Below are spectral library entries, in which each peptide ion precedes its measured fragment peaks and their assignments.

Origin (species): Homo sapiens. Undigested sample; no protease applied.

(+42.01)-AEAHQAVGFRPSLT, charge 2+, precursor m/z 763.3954
120.081	6	imm(F)
129.102	5	?
156.077	8	?
157.134	4	?
201.086	4	int EA
243.097	5	b2
266.124	4	int HQ
287.505	4	?
367.243	4	?
423.199	4	a4
451.194	11	b4
468.218	3	b9-18^2
573.331	3	y5
579.251	9	b5
589.312	4	?
650.290	10	b6
703.850	4	?
734.952	4	?
735.077	4	?
735.983	6	?
745.872	4	?
749.352	4	b7
756.397	3	?
777.426	21	y7
813.364	4	?
851.427	3	?
876.493	19	y8
947.534	34	y9
949.527	5	?
970.459	5	?
977.485	4	?
1016.865	5	?
1057.577	4	y10-18
1075.595	27	y10
1149.968	6	?
1151.042	5	?
1212.652	16	y11
1508.741	18	?
1525.770	100	precursor
1615.378	15	?
Estimated probability: 0.99

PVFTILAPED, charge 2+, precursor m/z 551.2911
120.078	80	?
132.102	29	?
136.076	63	?
157.134	37	?
169.134	14	a2
173.129	39	?
185.129	26	?
187.145	35	?
197.129	19	b2
199.108	26	?
215.139	14	?
227.103	46	?
239.094	14	?
245.077	15	y2-18
249.160	34	?
277.155	11	?
279.170	20	?
321.133	24	?
344.197	28	b3
360.141	100	y3
418.210	12	?
427.235	33	b4-18
445.244	26	b4
494.213	17	?
540.318	26	b5-18
558.330	14	b5
671.415	13	b6
739.366	11	?
742.458	13	b7
803.355	11	?
807.429	10	?
822.435	13	?
824.433	36	?
852.446	21	?
868.412	11	?
886.426	22	?
887.445	17	y8-18
902.458	10	?
916.447	16	?
988.491	13	?
Estimated probability: 0.99

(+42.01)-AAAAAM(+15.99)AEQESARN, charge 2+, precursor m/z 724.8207
129.102	13	?
131.085	7	?
133.061	4	y1
167.106	4	?
179.106	7	?
184.192	4	?
185.093	14	b2
203.103	7	?
256.129	25	b3
327.169	15	b4
375.521	5	?
375.699	6	?
398.205	12	b5
447.229	5	y4
510.298	4	?
517.355	4	?
519.811	4	?
545.238	6	b6
576.269	5	y5
600.015	4	?
631.350	4	?
704.335	7	y6
736.057	8	?
736.543	8	?
778.721	7	?
814.411	10	?
817.401	10	?
833.380	9	y7
904.420	16	y8
905.406	6	?
981.528	5	?
987.445	6	?
1051.455	10	y9
1122.493	10	y10
1149.113	10	?
1150.010	9	?
1150.988	6	?
1193.530	7	y11
1334.893	100	?
1448.767	33	?
Estimated probability: 0.99